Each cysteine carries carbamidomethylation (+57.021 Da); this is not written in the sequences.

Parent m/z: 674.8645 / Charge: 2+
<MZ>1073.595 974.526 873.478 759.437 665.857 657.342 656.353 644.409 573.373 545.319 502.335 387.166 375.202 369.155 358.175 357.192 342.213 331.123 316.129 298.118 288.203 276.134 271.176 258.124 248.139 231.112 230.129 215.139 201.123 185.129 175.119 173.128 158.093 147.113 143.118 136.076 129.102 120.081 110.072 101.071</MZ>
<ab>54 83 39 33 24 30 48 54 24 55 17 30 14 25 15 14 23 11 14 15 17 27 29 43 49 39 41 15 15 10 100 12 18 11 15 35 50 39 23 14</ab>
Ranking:
#1 QFVTNDAATILR (confidence 99%)
Mods: none; Calculated mass: 1347.7147 Da; Error: -0.2 ppm; Intensity explained: 62%; Bond coverage: 9 of 11; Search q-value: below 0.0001; Taxon: Echinococcus multilocularis; Measured neutral mass: 1347.714 Da
Annotated peaks: 175.119: y1; 288.203: y2; 502.335: y4; 573.373: y5; 644.409: y6; 759.437: y7; 873.478: y8; 974.526: y9; 1073.595: y10; 276.134: b2; 375.202: b3; 158.093: y1-NH3; 271.176: y2-NH3; 258.124: b2-H2O; 357.192: b3-H2O; 358.175: b3-NH3; 101.071: a1; 248.139: a2; 665.857: precursor-H2O^2; 173.128: int(VT-CO); 201.123: int(VT); 215.139: int(TI); 331.123: int(TND); 120.081: immonium F

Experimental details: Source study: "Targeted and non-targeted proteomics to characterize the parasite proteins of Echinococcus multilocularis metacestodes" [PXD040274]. The sample analysed here came from Echinococcus multilocularis. Proteolytic enzyme: trypsin. Fragmentation method: HCD.